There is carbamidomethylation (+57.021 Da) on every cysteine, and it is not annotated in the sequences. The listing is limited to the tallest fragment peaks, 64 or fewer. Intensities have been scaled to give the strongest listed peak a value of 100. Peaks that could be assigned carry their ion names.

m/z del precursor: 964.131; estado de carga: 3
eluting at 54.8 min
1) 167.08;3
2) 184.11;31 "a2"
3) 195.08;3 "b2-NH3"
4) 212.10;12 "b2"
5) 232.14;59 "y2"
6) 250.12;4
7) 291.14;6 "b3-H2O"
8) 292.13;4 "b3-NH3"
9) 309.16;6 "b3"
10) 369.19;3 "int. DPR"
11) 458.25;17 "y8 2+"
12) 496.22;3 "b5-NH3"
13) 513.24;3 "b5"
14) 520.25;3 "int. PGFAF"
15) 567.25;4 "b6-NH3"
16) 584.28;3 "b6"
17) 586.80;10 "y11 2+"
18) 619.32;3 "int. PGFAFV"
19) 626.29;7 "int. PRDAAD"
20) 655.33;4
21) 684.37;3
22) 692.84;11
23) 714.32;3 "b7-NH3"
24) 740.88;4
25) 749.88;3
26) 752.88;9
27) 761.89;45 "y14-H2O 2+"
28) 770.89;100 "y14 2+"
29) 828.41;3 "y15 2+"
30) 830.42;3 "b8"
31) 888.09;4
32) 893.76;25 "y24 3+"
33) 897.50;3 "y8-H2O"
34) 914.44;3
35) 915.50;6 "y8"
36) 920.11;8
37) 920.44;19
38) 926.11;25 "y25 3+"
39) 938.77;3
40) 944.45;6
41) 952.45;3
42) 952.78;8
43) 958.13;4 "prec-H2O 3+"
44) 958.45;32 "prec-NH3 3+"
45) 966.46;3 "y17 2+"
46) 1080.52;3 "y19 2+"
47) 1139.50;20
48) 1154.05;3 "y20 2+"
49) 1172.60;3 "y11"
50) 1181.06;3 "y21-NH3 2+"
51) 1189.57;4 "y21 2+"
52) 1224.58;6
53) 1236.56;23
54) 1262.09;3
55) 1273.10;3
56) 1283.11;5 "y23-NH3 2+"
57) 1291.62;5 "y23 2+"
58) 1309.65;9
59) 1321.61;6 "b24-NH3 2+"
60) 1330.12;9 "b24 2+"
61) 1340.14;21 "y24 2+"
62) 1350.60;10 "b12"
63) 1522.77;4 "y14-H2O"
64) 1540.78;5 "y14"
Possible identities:
* NPPGFAFVEFEDPRDAADAVRELDGR [fairly confident, 90%]
Modifications: none
Bond coverage: 13 of 25
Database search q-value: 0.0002
Protein: Serine/arginine-rich splicing factor 3 (SRSF3, P84103)
Residues: 44-69
Neutral mass: 2889.371 Da

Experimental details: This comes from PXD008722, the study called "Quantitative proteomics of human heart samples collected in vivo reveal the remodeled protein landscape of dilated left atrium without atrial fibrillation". The analysed material came from Homo sapiens. The sample: material: right atrium biopsy; clinical group: mitral valve regurgitation; fraction: 1. The protease used was trypsin. Measured on Q Exactive (HCD).